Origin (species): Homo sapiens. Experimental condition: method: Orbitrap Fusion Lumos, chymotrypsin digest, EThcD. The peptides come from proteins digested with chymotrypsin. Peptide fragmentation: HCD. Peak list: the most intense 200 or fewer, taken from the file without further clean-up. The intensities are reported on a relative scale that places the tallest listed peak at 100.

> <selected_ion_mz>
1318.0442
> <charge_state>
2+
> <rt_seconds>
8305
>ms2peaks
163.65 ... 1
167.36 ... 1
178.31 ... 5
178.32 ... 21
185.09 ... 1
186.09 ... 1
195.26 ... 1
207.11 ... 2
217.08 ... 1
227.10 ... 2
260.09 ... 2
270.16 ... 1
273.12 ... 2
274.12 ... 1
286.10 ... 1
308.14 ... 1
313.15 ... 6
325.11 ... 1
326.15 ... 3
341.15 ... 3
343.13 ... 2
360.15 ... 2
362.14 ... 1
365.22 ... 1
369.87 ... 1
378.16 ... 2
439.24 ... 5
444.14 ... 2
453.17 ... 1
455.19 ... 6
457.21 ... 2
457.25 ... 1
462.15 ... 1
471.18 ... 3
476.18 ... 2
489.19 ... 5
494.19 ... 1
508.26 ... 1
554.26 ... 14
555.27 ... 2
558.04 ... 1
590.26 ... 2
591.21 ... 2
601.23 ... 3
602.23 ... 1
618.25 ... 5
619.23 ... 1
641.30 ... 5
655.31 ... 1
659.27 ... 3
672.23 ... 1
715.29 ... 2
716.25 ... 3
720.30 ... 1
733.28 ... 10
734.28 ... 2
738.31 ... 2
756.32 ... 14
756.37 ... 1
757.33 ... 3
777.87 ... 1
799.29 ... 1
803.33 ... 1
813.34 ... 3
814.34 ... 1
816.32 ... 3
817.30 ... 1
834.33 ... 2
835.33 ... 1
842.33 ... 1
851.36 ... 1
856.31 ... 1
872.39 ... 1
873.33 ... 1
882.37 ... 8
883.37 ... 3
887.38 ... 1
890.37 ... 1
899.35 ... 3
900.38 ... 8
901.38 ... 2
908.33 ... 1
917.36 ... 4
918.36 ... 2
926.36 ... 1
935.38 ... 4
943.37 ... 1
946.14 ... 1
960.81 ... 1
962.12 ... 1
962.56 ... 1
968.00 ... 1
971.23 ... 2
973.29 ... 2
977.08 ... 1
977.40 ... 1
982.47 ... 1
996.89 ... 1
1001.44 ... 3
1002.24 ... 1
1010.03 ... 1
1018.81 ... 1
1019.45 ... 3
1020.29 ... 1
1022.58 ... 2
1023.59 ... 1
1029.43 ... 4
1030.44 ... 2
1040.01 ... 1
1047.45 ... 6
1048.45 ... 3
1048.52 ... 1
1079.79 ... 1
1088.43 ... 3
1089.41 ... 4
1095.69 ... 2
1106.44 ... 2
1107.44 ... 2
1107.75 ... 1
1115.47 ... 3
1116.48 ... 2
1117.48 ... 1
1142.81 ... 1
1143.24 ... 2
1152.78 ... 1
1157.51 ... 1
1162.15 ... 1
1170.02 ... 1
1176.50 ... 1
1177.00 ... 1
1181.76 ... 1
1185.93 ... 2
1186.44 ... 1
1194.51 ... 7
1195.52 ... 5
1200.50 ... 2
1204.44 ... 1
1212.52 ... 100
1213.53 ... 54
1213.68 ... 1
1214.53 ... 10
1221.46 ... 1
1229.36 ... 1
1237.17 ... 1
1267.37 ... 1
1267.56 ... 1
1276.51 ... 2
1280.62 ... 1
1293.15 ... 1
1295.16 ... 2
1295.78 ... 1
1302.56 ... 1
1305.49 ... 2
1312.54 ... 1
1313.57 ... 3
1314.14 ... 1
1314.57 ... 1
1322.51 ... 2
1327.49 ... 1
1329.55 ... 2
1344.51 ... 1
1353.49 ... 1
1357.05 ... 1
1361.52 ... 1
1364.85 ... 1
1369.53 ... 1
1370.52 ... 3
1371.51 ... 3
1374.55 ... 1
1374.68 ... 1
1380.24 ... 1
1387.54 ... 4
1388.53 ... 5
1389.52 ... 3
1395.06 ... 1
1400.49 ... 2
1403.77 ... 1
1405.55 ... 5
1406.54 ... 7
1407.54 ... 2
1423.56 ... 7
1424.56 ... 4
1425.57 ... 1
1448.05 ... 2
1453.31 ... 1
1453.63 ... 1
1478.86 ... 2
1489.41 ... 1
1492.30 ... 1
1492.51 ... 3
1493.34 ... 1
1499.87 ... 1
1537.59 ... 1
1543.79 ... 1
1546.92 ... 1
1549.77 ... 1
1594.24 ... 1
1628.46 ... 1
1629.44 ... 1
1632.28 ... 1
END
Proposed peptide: ESSGQPENNYN[Deamidated]TTPPMLDSDGSFF, fair
Measured neutral mass: 2634.074 Da
Peak identities: GQ internal at 186.09, b2+ at 217.08, PE internal at 227.10, SDG internal at 260.09, SGQ internal at 273.12, b3-H2O+ at 286.10, y2+ at 313.15, PPM internal at 326.15, PEN internal at 341.15, b4-H2O+ at 343.13, SSGQ internal at 360.15, PPML internal at 439.24, PENN internal at 455.19, y4+ at 457.21, b5-H2O+ at 471.18, b5+ at 489.19, NYN[Deamidated]T internal at 494.19, PPMLD internal at 554.26, PPMLD internal 13C at 555.27, PENNY internal at 618.25, PPMLDS internal at 641.30, y6+ at 659.27, b7+ at 715.29, PENNYN[Deamidated] internal at 733.28, PENNYN[Deamidated] internal 13C at 734.28, y8+ at 887.38, b9-NH3+ at 926.36, b9+ at 943.37, b10-H2O+ at 1088.43, b10-NH3+ at 1089.41, b10+ at 1106.44, b10+ 13C at 1107.44, y10+ at 1115.47, y10+ 13C at 1116.48, y10+ 13C2 at 1117.48, y11-H2O+ at 1194.51, y11-H2O+ 13C at 1195.52, b11-NH3+ at 1204.44, y11+ at 1212.52, y11+ 13C at 1213.53, y11+ 13C2 at 1214.53, b11+ at 1221.46, b12-NH3+ at 1305.49, y12+ at 1313.57, y12+ 13C at 1314.57, b12+ at 1322.51, b13-H2O+ at 1405.55, b13-NH3+ at 1406.54, b13-NH3+ 13C at 1407.54, b13+ at 1423.56, b13+ 13C at 1424.56, b13+ 13C2 at 1425.57